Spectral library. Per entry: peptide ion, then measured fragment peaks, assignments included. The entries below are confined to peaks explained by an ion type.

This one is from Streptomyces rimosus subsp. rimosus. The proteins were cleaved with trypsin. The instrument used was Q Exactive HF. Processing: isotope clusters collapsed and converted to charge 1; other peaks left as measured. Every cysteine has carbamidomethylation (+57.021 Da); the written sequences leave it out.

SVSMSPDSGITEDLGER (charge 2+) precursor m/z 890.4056
159.113 / 0.138 a2
175.119 / 0.062 y1
187.108 / 0.128 b2
191.085 / 0.056 SM-CO internal
201.124 / 0.043 DL-CO internal
213.088 / 0.038 PD internal
219.080 / 0.096 SM internal
229.119 / 0.040 DL internal
256.130 / 0.135 b3-H2O
274.140 / 0.188 b3
288.102 / 0.042 SMS-H2O internal
300.117 / 0.050 SPD internal
306.113 / 0.103 SMS internal
361.184 / 0.048 y3
387.171 / 0.052 b4-H2O
474.203 / 0.028 b5-H2O
474.267 / 0.147 y4
589.296 / 0.058 y5
718.339 / 0.044 y6
819.385 / 0.202 y7
932.472 / 0.049 y8
989.491 / 0.130 y9
1076.525 / 0.183 y10
1191.551 / 0.108 y11
1270.592 / 0.059 y12-H2O
1288.605 / 1.000 y12
1357.631 / 0.045 y13-H2O
1375.637 / 0.358 y13
1506.672 / 0.048 y14
1593.710 / 0.091 y15
Est. probability: 0.99

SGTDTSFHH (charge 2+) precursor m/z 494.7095
74.061 / 0.300 imm. T
110.072 / 1.000 imm. H
117.066 / 0.125 a2
145.061 / 0.222 b2
156.077 / 0.455 y1
246.110 / 0.095 b3
275.126 / 0.078 y2-H2O
293.136 / 0.117 y2
413.678 / 0.113 y7-H2O++
442.188 / 0.074 y8-H2O++
527.237 / 0.095 y4
628.285 / 0.226 y5
743.307 / 0.102 y6
Est. probability: 0.99

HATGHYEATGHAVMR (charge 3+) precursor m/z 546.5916
136.076 / 0.814 imm. Y
158.092 / 0.103 y1-NH3
167.093 / 0.115 GH-CO internal
175.120 / 0.751 y1
181.109 / 0.377 a2
195.089 / 0.185 GH internal
209.104 / 0.672 b2
278.126 / 0.091 TGH-H2O internal
296.136 / 0.232 TGH internal
339.180 / 0.108 a4
367.174 / 0.210 b4
405.230 / 0.171 y3
476.271 / 0.452 y4
486.228 / 0.084 b5-H2O
504.233 / 1.000 b5
613.327 / 0.464 y5
639.303 / 0.088 a6
667.298 / 0.256 b6
670.347 / 0.566 y6
771.396 / 0.478 y7
796.340 / 0.560 b7
842.432 / 0.630 y8
953.457 / 0.165 y9-H2O
971.476 / 0.614 y9
1134.539 / 0.489 y10
1271.604 / 0.113 y11
Est. probability: 0.99